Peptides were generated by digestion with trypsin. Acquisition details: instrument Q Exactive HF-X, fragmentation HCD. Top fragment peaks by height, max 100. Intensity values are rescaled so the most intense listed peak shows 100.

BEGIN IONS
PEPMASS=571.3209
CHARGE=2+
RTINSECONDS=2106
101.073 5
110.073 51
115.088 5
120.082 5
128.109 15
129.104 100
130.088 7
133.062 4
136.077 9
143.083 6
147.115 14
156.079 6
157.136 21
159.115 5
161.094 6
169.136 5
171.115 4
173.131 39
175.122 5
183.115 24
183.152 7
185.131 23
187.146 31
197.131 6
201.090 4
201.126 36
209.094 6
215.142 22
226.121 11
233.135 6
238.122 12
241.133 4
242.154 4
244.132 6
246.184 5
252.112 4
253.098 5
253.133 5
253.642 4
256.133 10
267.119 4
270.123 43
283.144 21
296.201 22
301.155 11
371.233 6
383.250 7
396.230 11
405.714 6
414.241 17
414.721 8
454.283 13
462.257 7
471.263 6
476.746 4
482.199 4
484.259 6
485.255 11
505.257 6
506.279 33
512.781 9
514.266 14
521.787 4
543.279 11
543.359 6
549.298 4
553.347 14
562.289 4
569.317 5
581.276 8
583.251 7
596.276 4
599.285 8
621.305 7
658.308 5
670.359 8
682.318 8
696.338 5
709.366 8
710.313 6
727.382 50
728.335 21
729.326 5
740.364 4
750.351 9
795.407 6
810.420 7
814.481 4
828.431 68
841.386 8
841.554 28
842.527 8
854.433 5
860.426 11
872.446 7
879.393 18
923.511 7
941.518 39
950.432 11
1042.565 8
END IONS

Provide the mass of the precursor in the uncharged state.
1140.627 Da [(m/z − 1.00728) × 2].

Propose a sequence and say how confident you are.
  VTLTGTDAHVK | almost certain

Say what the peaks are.
immonium H (110.073), y(1)-H2O (129.104), y(1)-NH3 (130.088), y(1) (147.115), a(2) (173.131), b(2)-H2O (183.115), b(2) (201.126), y(2) (246.184), b(3)-H2O (296.201), y(8)-H2O(2+) (405.714), y(8)(2+) (414.721), y(4) (454.283), y(9)-H2O(2+) (462.257), y(9)(2+) (471.263), y(10)-H2O(2+) (512.781), y(10)(2+) (521.787), y(5) (569.317), y(6) (670.359), y(7)-H2O (709.366), y(7) (727.382), y(8)-H2O (810.420), y(8) (828.431), y(9)-H2O (923.511), y(9) (941.518), y(10) (1042.565)